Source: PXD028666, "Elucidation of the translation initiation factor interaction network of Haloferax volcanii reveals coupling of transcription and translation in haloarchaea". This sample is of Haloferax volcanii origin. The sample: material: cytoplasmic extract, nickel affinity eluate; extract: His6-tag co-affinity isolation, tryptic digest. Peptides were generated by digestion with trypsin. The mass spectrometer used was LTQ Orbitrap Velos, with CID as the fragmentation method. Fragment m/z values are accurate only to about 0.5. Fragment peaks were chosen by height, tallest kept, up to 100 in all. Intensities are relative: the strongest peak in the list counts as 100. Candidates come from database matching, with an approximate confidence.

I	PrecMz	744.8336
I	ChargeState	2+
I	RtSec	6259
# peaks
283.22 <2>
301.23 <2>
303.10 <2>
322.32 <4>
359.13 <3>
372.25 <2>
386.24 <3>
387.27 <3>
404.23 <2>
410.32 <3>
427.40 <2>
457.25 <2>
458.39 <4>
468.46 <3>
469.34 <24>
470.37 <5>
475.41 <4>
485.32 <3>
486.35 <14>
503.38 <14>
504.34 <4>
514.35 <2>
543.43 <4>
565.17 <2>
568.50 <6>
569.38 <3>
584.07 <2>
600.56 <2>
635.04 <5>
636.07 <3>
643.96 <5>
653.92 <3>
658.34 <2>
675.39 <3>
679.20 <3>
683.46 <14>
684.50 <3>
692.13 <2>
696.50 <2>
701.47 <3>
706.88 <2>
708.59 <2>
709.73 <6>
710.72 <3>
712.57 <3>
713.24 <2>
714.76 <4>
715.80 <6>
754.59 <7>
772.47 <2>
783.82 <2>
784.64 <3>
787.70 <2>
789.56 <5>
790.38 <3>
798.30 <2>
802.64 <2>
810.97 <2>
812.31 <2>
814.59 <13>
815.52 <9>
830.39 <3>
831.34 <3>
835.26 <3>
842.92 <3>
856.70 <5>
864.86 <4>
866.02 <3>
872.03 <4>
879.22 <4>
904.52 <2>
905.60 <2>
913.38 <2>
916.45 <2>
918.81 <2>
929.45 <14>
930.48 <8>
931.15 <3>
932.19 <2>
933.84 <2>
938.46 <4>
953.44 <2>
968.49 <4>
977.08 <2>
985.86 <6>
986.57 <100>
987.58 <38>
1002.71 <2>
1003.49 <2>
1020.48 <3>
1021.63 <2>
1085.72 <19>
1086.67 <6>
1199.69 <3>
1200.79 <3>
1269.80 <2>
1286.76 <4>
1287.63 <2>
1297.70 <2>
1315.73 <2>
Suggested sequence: MASNVGDMDVFFR
Conf.: 99%
Monoisotopic mass: 1487.6537 Da
Intensity explained: 61%
Bond coverage: 10 of 12
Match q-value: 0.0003
Protein's organism: Haloferax volcanii
Neutral mass: 1487.653 Da
Assigned peaks:
ion	m/z
y(2)	322.32
b(4)-H2O	386.24
b(4)-NH3	387.27
y(3)	469.34
y(3)+i	470.37
a(5)	475.41
b(5)-H2O	485.32
b(5)-NH3	486.35
b(5)	503.38
b(5)+i	504.34
y(4)	568.50
y(11)^2	643.96
b(7)	675.39
y(5)	683.46
y(5)+i	684.50
y(6)	814.59
y(7)	929.45
y(7)+i	930.48
y(8)-H2O	968.49
y(8)	986.57
y(8)+i	987.58
b(10)-NH3	1003.49
b(10)	1020.48
b(10)+i	1021.63
y(9)	1085.72
y(9)+i	1086.67
y(10)	1199.69
b(12)-NH3	1297.70